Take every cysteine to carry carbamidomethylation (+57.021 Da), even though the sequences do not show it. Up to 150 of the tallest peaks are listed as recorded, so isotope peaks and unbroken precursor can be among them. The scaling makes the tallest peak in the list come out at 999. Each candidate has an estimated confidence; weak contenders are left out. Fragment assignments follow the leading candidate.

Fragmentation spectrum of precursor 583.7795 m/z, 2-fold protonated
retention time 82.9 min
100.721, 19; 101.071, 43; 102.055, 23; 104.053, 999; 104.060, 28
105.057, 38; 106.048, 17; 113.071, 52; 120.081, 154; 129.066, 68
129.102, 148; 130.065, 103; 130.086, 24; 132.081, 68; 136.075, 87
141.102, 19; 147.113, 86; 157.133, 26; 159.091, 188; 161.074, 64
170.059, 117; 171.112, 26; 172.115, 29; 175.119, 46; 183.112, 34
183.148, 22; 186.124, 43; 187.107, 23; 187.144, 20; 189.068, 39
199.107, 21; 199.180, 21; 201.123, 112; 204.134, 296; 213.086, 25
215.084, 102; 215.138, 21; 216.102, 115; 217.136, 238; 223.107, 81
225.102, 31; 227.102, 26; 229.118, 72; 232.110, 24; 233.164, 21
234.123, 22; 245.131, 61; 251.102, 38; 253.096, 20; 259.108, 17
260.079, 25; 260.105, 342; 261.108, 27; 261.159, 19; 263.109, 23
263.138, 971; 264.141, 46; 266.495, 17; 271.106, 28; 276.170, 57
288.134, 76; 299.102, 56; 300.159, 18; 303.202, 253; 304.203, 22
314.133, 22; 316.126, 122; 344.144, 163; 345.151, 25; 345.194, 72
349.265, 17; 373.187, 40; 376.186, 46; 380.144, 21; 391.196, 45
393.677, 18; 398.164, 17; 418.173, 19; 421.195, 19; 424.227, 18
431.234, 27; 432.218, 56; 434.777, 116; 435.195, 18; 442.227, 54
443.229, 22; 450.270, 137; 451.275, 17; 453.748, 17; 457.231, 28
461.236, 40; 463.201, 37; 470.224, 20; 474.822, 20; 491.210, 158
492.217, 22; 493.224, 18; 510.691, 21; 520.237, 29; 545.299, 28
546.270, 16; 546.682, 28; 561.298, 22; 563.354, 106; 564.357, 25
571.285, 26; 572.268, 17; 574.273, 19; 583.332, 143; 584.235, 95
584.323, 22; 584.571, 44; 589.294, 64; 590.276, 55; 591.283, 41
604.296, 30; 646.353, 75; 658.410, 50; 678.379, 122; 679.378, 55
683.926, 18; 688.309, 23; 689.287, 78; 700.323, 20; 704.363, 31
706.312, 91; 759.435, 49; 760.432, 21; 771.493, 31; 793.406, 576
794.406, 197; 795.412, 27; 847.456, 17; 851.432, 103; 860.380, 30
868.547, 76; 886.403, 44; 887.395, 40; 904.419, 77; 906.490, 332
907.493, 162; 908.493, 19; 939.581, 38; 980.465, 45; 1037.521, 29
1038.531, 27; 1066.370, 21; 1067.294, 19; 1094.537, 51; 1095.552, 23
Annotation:
ion	m/z
imm(E)	102.055
imm(F)	120.081
imm(W)	159.091
y2	263.138
y2 M+1	264.141
a2	288.134
int DPT	314.133
b2	316.126
int FKD	391.196
b6-NH3^2	393.677
a3	435.195
int KDPT	442.227
y4-H2O	443.229
y4	461.236
b3	463.201
int EFKD	520.237
b4-NH3	574.273
b5-H2O	688.309
b5-NH3	689.287
y6	704.363
b5	706.312
y7	851.432
b7-H2O	886.403
b7-NH3	887.395
b7	904.419
y8	980.465
Match: WEFKDPTPF
ID confidence: very high, 98%
Monoisotopic mass: 1165.5444 Da
Share of listed intensity explained: 22%
Cleavages seen: 5 of 8
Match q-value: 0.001
Source protein: proline--tRNA ligase (AXG93_4448s1320, A0A176VDQ2)
Protein's organism: Marchantia polymorpha
Precursor neutral mass: 1165.544 Da
Residues whose order the peaks leave open: K4-D5, P6-T7, P8-F9

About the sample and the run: Material from Marchantia polymorpha was analysed. Experimental condition: run type: fraction series; material: thallus with rhizoids; pooled conditions: Tak-1, Tak-2, Mpfer-1, Mpmri-1; extract: strong cation exchange fractionation; fraction: SCX fraction 7. Digestion was done with trypsin. MS instrument: Q Exactive Plus | fragmentation: HCD.